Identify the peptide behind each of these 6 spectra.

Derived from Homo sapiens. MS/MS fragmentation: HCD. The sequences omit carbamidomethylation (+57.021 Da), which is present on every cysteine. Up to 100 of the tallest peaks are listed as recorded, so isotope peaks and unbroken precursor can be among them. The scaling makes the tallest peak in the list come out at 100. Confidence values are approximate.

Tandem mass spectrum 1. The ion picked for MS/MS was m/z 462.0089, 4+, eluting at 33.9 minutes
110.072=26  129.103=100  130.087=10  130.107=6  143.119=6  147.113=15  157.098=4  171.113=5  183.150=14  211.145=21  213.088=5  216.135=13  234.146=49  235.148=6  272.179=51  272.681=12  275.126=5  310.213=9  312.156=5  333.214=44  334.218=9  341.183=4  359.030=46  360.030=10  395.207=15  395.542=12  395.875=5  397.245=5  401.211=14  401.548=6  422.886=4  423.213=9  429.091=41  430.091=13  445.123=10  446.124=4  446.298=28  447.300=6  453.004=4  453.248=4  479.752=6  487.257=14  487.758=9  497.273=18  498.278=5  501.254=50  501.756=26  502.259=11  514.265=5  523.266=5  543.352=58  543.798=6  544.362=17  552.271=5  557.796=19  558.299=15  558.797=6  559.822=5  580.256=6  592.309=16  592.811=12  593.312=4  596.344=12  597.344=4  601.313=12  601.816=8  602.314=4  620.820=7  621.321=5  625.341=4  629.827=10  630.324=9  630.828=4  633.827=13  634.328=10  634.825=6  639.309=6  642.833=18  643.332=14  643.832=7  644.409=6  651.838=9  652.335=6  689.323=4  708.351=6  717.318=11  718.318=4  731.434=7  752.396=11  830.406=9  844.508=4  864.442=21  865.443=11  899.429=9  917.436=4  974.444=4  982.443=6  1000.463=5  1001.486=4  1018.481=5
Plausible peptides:
1. GVKPDVMHHISTPLVSK, high, 99%
PTMs: none
What each peak is: 110.072 imm(H); 129.103 a2; 130.087 y1-NH3; 130.107 a2+i; 147.113 y1; 157.098 b2; 183.150 internal PL-CO; 211.145 internal PL; 213.088 internal PD; 216.135 y2-H2O; 234.146 y2; 235.148 y2+i; 272.179 y5(2+); 272.681 y5(2+)+i; 275.126 internal HH; 310.213 internal PLV; 312.156 internal PDV; 333.214 y3; 334.218 y3+i; 341.183 internal KPD; 397.245 internal PLVS; 401.211 b11(3+); 401.548 b11(3+)+i; 446.298 y4; 447.300 y4+i; 497.273 b5; 498.278 b5+i; 501.254 b9(2+); 501.756 b9(2+)+i; 502.259 b9(2+)+2i; 543.352 y5; 557.796 b10(2+); 558.299 b10(2+)+i; 558.797 b10(2+)+2i; 559.822 y10(2+); 580.256 internal PDVMH; 592.309 b11-H2O(2+); 592.811 b11-H2O(2+)+i; 593.312 b11-H2O(2+)+2i; 596.344 b6; 597.344 b6+i; 601.313 b11(2+); 601.816 b11(2+)+i; 602.314 b11(2+)+2i; 625.341 y11(2+); 642.833 b12-H2O(2+); 643.332 b12-H2O(2+)+i; 643.832 b12-H2O(2+)+2i; 651.838 b12(2+); 652.335 b12(2+)+i; 717.318 internal PDVMHH; 718.318 internal PDVMHH+i; 731.434 y7; 844.508 y8; 864.442 b8; 865.443 b8+i

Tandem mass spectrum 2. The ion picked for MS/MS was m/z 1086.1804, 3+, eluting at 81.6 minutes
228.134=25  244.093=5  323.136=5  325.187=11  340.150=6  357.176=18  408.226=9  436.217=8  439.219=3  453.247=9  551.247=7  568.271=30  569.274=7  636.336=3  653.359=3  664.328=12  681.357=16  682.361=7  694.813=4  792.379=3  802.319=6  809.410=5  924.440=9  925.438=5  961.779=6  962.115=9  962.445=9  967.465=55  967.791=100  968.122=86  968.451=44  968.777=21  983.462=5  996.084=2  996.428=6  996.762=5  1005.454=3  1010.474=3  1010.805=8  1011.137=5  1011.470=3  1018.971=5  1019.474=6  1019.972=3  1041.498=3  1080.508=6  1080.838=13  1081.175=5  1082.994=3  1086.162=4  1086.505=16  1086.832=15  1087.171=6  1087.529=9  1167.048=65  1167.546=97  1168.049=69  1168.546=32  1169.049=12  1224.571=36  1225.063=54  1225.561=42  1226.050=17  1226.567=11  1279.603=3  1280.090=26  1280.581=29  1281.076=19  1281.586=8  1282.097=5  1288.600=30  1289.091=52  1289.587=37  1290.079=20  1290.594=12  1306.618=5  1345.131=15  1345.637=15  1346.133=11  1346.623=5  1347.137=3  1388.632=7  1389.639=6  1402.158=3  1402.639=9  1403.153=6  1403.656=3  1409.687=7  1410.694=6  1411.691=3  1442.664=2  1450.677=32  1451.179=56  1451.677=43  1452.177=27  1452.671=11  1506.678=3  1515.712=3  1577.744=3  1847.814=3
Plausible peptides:
1. LNEPNIQDPAQAEAYTIYCQNRVEYEK, high, 99%
PTMs: only the fixed ones
What each peak is: 228.134 b2; 244.093 internal NE; 325.187 internal PNI; 340.150 b3-NH3; 357.176 b3; 436.217 b4-H2O; 439.219 y3; 453.247 internal PNIQ; 551.247 b5-NH3; 568.271 b5; 569.274 b5+i; 653.359 a6; 664.328 b6-NH3; 681.357 b6; 682.361 b6+i; 694.813 y10(2+); 792.379 b7-NH3; 809.410 b7; 924.440 b8; 925.438 b8+i; 983.462 y15(2+); 1010.474 y16-NH3(2+); 1018.971 y16(2+); 1019.474 y16(2+)+i; 1019.972 y16(2+)+2i; 1080.508 prec-NH3(3+); 1080.838 prec-NH3(3+)+i; 1081.175 prec-NH3(3+)+2i; 1082.994 y17(2+); 1167.048 y19(2+); 1167.546 y19(2+)+i; 1168.049 y19(2+)+2i; 1168.546 y19(2+)+3i; 1224.571 y20(2+); 1225.063 y20(2+)+i; 1225.561 y20(2+)+2i; 1279.603 y21-H2O(2+); 1280.090 y21-NH3(2+); 1280.581 y21-NH3(2+)+i; 1281.076 y21-NH3(2+)+2i; 1281.586 y21-NH3(2+)+3i; 1288.600 y21(2+); 1289.091 y21(2+)+i; 1289.587 y21(2+)+2i; 1290.079 y21(2+)+3i; 1345.131 b23(2+); 1345.637 b23(2+)+i; 1346.133 b23(2+)+2i; 1346.623 b23(2+)+3i; 1388.632 y10; 1389.639 y10+i; 1402.158 y23(2+); 1402.639 b13-H2O; 1409.687 b24(2+); 1450.677 y24(2+); 1451.179 y24(2+)+i; 1451.677 y24(2+)+2i; 1452.177 y24(2+)+3i; 1506.678 y25-NH3(2+)

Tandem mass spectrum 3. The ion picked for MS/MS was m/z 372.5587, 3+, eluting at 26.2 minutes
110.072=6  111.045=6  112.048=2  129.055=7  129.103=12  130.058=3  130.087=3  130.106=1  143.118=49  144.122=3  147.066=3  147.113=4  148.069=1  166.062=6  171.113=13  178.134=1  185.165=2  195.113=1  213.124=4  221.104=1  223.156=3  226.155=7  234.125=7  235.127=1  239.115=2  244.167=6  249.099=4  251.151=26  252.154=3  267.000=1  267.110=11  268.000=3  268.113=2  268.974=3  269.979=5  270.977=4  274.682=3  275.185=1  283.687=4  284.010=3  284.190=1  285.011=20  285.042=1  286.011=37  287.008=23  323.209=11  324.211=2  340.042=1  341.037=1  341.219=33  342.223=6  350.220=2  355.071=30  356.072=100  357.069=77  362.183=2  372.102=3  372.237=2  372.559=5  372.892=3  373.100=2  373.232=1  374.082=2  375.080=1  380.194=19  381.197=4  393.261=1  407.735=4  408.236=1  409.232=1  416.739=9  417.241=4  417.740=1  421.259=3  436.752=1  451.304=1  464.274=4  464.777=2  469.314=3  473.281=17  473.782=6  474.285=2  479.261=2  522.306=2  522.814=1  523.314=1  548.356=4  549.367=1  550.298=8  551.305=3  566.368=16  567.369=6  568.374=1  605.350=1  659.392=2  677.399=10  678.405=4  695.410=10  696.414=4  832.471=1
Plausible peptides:
1. AVIHEPKPPK, high, 99%
PTMs: none
What each peak is: 110.072 imm(H); 129.103 y1-H2O; 130.087 y1-NH3; 130.106 y1-H2O+i; 143.118 a2; 144.122 a2+i; 147.113 y1; 171.113 b2; 226.155 y2-H2O; 244.167 y2; 283.687 y5(2+); 284.190 y5(2+)+i; 323.209 y3-H2O; 324.211 y3-H2O+i; 341.219 y3; 342.223 y3+i; 350.220 internal VIH; 362.183 internal IHE-H2O; 372.559 prec(3+); 372.892 prec(3+)+i; 380.194 internal IHE; 381.197 internal IHE+i; 393.261 a4; 407.735 y7-H2O(2+); 408.236 y7-H2O(2+)+i; 416.739 y7(2+); 417.241 y7(2+)+i; 417.740 y7(2+)+2i; 421.259 b4; 436.752 b8(2+); 451.304 y4-H2O; 464.274 y8-H2O(2+); 464.777 y8-H2O(2+)+i; 469.314 y4; 473.281 y8(2+); 473.782 y8(2+)+i; 474.285 y8(2+)+2i; 479.261 internal VIHE; 522.306 a5; 550.298 b5; 551.305 b5+i; 566.368 y5; 567.369 y5+i; 568.374 y5+2i; 677.399 y6-H2O; 678.405 y6-H2O+i; 695.410 y6; 696.414 y6+i; 832.471 y7

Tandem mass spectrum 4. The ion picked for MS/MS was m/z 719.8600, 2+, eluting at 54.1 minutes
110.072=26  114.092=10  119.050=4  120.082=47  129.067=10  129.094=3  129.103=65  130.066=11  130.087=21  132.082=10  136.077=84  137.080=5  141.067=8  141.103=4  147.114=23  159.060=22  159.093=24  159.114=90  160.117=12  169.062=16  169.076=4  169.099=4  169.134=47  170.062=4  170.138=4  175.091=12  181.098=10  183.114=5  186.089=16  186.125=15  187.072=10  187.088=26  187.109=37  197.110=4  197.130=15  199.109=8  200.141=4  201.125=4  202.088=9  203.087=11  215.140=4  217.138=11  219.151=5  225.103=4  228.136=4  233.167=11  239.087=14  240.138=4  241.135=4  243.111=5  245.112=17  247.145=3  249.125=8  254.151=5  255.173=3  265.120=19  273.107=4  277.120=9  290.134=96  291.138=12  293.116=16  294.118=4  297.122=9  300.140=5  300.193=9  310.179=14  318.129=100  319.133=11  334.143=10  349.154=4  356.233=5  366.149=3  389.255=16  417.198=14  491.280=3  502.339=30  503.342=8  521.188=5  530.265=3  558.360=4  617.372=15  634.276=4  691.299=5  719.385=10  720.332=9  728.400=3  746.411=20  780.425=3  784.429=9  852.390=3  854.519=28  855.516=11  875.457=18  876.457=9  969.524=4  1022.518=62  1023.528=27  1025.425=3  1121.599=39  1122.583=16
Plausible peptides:
1. MWVFEEDIGGKK, high, 99%
PTMs: none
What each peak is: 120.082 imm(F); 129.103 y1-H2O; 130.087 y1-NH3; 147.114 y1; 159.093 imm(W); 228.136 internal IGG; 290.134 a2; 291.138 a2+i; 318.129 b2; 319.133 b2+i; 356.233 internal IGGK; 389.255 y4; 417.198 b3; 502.339 y5; 503.342 y5+i; 617.372 y6; 728.400 y7-H2O; 746.411 y7; 875.457 y8; 876.457 y8+i; 1022.518 y9; 1023.528 y9+i; 1121.599 y10

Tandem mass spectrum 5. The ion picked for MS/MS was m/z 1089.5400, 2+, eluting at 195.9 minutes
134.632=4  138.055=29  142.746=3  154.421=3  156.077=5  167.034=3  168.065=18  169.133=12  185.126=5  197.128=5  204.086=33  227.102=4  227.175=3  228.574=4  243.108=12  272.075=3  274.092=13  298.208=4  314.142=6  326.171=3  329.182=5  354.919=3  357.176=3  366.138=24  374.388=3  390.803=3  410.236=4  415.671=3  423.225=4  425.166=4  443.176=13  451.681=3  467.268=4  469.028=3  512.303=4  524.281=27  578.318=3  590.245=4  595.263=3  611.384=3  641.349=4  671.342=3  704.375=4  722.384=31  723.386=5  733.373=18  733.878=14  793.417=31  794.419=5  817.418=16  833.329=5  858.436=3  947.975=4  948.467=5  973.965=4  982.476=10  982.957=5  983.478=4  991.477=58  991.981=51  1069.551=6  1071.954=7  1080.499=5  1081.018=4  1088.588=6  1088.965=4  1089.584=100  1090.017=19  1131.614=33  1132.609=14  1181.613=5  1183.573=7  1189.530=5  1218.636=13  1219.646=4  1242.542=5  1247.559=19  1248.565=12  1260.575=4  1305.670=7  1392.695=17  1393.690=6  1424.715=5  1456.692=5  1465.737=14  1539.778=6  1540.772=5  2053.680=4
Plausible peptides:
1. PVPESEFSSSPLQAPTPLASH, high, 98%
PTMs: none
What each peak is: 156.077 y1; 169.133 a2; 197.128 b2; 227.102 internal PE; 243.108 y2; 314.142 y3; 326.171 internal VPE; 410.236 internal PLQA; 423.225 b4; 443.176 internal PESE; 524.281 y5; 590.245 internal PESEF; 704.375 y7-H2O; 722.384 y7; 723.386 y7+i; 793.417 y8; 794.419 y8+i; 982.476 y19-H2O(2+); 982.957 y19-NH3(2+); 991.477 y19(2+); 991.981 y19(2+)+i; 1081.018 prec-NH3(2+); 1131.614 y11; 1132.609 y11+i; 1218.636 y12; 1219.646 y12+i; 1305.670 y13; 1392.695 y14; 1393.690 y14+i; 1456.692 b14; 1539.778 y15; 1540.772 y15+i

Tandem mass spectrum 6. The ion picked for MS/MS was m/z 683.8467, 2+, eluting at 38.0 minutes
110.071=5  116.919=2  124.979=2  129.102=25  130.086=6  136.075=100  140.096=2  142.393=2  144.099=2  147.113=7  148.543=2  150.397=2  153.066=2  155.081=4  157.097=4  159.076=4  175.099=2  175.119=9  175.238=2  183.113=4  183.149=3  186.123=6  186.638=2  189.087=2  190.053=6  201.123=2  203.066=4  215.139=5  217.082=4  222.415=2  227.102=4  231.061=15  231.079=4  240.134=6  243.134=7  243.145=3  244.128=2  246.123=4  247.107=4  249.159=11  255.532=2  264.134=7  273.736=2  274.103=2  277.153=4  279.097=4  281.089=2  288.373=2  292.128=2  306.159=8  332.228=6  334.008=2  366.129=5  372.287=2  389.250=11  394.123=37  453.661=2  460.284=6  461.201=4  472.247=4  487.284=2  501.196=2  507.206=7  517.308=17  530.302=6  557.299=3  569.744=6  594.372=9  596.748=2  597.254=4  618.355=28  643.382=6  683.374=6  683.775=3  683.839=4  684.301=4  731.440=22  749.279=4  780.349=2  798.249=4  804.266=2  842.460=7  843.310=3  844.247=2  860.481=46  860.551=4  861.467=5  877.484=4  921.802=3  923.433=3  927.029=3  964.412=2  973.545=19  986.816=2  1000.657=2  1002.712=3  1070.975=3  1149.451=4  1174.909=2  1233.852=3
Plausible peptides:
1. DDYIEITGAGGKK, high, 99%
PTMs: none
What each peak is: 129.102 y1-H2O; 130.086 y1-NH3; 136.075 imm(Y); 147.113 y1; 159.076 internal TG; 186.123 internal GK; 203.066 a2; 215.139 internal IT; 231.061 b2; 243.134 internal IE; 243.145 internal GGK; 249.159 internal YI-CO; 277.153 internal YI; 279.097 internal DY; 332.228 y3; 366.129 a3; 389.250 y4; 394.123 b3; 460.284 y5; 487.284 y10(2+); 507.206 b4; 517.308 y6; 618.355 y7; 683.839 prec(2+); 731.440 y8; 860.481 y9